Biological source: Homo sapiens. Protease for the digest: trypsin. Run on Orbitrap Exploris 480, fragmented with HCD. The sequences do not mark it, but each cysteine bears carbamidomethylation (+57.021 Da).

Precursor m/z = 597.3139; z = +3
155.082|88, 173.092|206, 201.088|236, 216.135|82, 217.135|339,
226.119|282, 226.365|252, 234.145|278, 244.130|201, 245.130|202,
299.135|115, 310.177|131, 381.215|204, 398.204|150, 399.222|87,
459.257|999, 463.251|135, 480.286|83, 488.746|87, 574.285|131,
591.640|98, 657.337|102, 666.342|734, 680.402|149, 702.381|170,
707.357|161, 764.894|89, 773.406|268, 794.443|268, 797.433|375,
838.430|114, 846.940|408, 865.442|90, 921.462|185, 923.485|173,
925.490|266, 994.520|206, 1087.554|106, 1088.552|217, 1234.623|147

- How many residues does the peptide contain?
  Number of residues: 15.

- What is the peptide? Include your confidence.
  PFIRPADQYKDPQSK, probability 0.99

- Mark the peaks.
  173.092 [y3-17^2], 216.135 [y2-18], 217.135 [a2], 226.119 [int. PQ], 234.145 [y2], 244.130 [int. KD], 245.130 [b2], 399.222 [b7^2], 459.257 [y4], 463.251 [b8^2], 488.746 [y8-17^2], 574.285 [y5], 591.640 [precursor-17^3], 657.337 [b11-18^2], 666.342 [b11^2], 702.381 [y6], 764.894 [y13-17^2], 773.406 [y13^2], 797.433 [b7], 838.430 [y14-17^2], 846.940 [y14^2], 865.442 [y7], 925.490 [b8], 1088.552 [b9]

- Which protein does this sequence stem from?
  Unconventional myosin-VI (MYO6, Q9UM54), residues 1183 to 1197.

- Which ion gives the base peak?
  Peak m/z 459.257 -> y4: the last 4 residues (PQSK), charge 1+.

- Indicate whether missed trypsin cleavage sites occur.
  The missed-cleavage count is 1, with no cut after K10.

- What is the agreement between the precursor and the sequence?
  Calculation gives m/z 597.3126, hence an error of +2.2 ppm.